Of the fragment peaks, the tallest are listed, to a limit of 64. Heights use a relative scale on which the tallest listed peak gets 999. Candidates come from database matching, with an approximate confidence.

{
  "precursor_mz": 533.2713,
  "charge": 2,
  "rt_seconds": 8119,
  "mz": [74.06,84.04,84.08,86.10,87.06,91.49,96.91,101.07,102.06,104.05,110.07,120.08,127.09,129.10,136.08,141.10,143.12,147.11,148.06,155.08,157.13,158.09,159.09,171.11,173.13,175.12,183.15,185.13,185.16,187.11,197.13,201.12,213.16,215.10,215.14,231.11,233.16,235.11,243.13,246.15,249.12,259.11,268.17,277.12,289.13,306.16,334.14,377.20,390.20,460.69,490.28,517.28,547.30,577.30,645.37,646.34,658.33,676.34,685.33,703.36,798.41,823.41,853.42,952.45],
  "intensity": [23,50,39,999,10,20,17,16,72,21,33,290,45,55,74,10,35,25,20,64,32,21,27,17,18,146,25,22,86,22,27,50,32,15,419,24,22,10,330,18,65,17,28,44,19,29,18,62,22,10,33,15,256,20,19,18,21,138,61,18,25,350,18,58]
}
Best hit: IEFEGLAMR 99%
Mods: none
Molecular formula: C47H76N12O14S
Calculated monoisotopic mass: 1064.5325 Da
Intensity explained: 77%
Bonds covered: 8 of 8
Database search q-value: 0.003
Order not fixed by the main ion series: none
Peak assignments:
86.10  immonium L/I
215.14  a2
823.41  y7
243.13  b2
120.08  immonium F
547.30  y5
175.12  y1
676.34  y6
102.06  immonium E
249.12  int(EF-CO)
377.20  y3
952.45  y8
84.04  immonium E-H2O
277.12  int(EF)
143.12  int(GL-CO)
490.28  y4
157.13  int(LA-CO)
306.16  y2
185.13  int(LA)
390.20  b3
104.05  immonium M
658.33  y6-H2O
158.09  y1-NH3
289.13  y2-NH3
334.14  int(FEG)
259.11  int(EF-H2O)
171.11  int(GL)

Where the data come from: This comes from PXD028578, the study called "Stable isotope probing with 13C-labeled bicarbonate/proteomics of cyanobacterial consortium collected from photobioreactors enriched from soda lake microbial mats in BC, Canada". The biological source of the sample is Phormidium sp. OSCR. Sample conditions: material: cell pellet; treatment: 13C-bicarbonate (2% 13C); setting: stirred photobioreactor, 16:8 h light:dark. Protein cleavage by trypsin. Which instrument and fragmentation? Q Exactive and HCD.